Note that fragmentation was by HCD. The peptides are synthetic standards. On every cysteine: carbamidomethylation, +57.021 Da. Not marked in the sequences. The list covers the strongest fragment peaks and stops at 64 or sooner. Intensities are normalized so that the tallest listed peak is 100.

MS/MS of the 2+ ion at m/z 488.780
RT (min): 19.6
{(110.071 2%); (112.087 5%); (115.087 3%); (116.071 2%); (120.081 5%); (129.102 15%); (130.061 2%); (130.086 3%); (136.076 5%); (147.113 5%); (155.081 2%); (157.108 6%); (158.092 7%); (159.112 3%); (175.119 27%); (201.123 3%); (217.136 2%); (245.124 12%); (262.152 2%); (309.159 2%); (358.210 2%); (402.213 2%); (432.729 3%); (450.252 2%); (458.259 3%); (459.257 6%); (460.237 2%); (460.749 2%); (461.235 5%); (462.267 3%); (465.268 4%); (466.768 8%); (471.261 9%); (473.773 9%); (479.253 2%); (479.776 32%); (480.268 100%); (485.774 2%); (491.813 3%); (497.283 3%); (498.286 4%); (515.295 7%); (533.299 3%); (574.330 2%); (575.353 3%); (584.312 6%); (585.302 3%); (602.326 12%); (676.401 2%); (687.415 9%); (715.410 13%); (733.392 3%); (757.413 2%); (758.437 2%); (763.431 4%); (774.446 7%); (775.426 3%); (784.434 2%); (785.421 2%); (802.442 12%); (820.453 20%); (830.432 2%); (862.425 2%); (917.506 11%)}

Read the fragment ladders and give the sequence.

Charge 2+ and m/z 488.780 put the neutral mass of the precursor at 975.545 Da.

Beginning at water plus a proton (19.018), read the y ions from the C-terminus:
y1 175.119: +156.101 = R
y2 262.152: +87.033 = S
y4 462.267: +200.115 = possibly L/I + S, or T + V
y5 575.353: +113.086 = L/I
y6 676.401: +101.048 = T
y7 763.431: +87.030 = S
y8 820.453: +57.022 = G
What is left from the last y ion to MH+: 156.10 = R

Beginning at a proton (1.007), read the b ions from the N-terminus:
b(n) 402.213: +401.206 = a gap, not read here
b(n) 515.295: +113.082 = L/I
b(n) 602.326: +87.031 = S
b(n) 715.410: +113.084 = L/I
b(n) 802.442: +87.032 = S
Step from the final b ion to the whole peptide (MH+ - H2O): 156.10 = R

The match is RGSTLSLSR (calculated mass 975.546 Da). Telling L from I takes more than these masses.

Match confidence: high
Peak annotations: 112.087 Imm-R-NH3; 157.108 y1-H2O; 158.092 y1-NH3; 175.119 y1; 201.123 LS internal; 245.124 y2-NH3; 262.152 y2; 358.210 b7++; 402.213 b4; 462.267 y4; 479.776 p-H2O++; 480.268 p-NH3++; 497.283 b5-H2O; 515.295 b5; 574.330 a6; 575.353 y5; 584.312 b6-H2O; 585.302 b6-NH3; 602.326 b6; 676.401 y6; 687.415 a7; 715.410 b7; 763.431 y7; 774.446 a8; 784.434 b8-H2O; 785.421 b8-NH3; 802.442 b8; 820.453 y8